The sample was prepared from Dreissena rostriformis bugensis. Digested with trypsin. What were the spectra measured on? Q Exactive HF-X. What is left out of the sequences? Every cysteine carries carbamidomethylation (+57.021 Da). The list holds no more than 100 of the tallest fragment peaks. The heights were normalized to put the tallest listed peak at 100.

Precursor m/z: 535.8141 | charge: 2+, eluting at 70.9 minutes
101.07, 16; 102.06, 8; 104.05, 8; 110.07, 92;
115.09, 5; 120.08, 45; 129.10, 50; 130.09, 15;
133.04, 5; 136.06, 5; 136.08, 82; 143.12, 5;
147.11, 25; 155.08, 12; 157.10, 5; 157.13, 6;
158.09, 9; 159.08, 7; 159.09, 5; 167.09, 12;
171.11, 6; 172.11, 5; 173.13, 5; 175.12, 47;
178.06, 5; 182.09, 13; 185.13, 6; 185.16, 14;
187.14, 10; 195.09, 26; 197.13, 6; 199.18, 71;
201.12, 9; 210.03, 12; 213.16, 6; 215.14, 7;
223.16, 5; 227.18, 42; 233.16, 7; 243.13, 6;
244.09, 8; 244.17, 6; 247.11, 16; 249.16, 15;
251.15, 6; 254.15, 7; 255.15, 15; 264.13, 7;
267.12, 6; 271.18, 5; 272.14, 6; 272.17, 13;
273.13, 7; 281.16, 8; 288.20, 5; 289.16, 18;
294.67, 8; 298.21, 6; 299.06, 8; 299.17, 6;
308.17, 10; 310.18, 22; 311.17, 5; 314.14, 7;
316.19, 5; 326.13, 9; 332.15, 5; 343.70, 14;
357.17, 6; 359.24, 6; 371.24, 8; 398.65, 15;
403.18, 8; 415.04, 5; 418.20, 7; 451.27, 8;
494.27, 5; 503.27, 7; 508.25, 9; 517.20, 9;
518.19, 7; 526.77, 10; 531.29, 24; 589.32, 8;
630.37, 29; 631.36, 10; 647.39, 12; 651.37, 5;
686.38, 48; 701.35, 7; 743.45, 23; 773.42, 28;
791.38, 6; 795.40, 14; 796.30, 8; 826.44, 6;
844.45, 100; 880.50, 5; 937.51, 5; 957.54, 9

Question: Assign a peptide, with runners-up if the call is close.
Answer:
  LLASPTEAIR, 0.99

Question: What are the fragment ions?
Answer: 175.12 y1, 288.20 y2, 359.24 y3, 686.38 y6, 343.70 y6(2+), 773.42 y7, 844.45 y8, 957.54 y9, 227.18 b2, 298.21 b3, 158.09 y1-NH3, 271.18 y2-NH3, 826.44 y8-H2O, 199.18 a2, 357.17 internal ASPT, 102.06 immonium E

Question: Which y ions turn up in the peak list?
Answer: y1, y2, y3, y6, y7, y8 and y9.

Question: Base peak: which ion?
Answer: m/z 844.45 corresponds to y8, i.e. the last 8 residues (ASPTEAIR), charge 1+.